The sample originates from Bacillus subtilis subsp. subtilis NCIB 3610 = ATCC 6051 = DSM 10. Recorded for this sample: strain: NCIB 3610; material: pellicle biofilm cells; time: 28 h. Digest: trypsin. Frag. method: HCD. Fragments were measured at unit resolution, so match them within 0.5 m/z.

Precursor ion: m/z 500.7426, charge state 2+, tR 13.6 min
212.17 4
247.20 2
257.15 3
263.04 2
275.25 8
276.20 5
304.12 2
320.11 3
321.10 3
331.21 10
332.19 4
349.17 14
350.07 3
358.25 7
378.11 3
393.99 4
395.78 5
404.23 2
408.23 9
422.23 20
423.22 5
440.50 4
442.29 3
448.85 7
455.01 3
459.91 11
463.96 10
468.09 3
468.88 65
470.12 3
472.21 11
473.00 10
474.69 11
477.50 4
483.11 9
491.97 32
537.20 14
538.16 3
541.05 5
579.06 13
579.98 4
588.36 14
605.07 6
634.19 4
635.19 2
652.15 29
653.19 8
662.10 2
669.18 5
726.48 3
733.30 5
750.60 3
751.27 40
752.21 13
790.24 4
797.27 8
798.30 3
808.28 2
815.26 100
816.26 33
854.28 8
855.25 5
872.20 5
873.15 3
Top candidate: GKYDDM(+15.99)KK [0.99]
Mods: oxidation on M6 | Elemental formula: C42H69N11O15S | Mass error: +1.1 ppm | Share of listed intensity explained: 55% | Cleavages seen: 7 of 7 | From protein: Foldase protein PrsA (prsA, P24327) | Taxon: Bacillus subtilis
Peak labels:
212.17 4 ?
247.20 2 ?
257.15 3 y2-H2O+
263.04 2 ?
275.25 8 y2+
276.20 5 ?
304.12 2 ?
320.11 3 ?
321.10 3 a3+
331.21 10 b3-H2O+
332.19 4 ?
349.17 14 b3+
350.07 3 b3+ isotope
358.25 7 ?
378.11 3 ?
393.99 4 ?
395.78 5 ?
404.23 2 y3-H2O+
408.23 9 y6++
422.23 20 y3+
423.22 5 y3+ isotope
440.50 4 ?
442.29 3 ?
448.85 7 ?
455.01 3 ?
459.91 11 ?
463.96 10 b4+
468.09 3 ?
468.88 65 ?
470.12 3 ?
472.21 11 y7++
473.00 10 ?
474.69 11 ?
477.50 4 ?
483.11 9 ?
491.97 32 parent-H2O++
537.20 14 y4+
538.16 3 y4+ isotope
541.05 5 ?
579.06 13 b5+
579.98 4 b5+ isotope
588.36 14 ?
605.07 6 ?
634.19 4 y5-H2O+
635.19 2 ?
652.15 29 y5+
653.19 8 y5+ isotope
662.10 2 ?
669.18 5 ?
726.48 3 ?
733.30 5 ?
750.60 3 ?
751.27 40 ?
752.21 13 ?
790.24 4 ?
797.27 8 y6-H2O+
798.30 3 ?
808.28 2 ?
815.26 100 y6+
816.26 33 y6+ isotope
854.28 8 b7+
855.25 5 b7+ isotope
872.20 5 ?
873.15 3 ?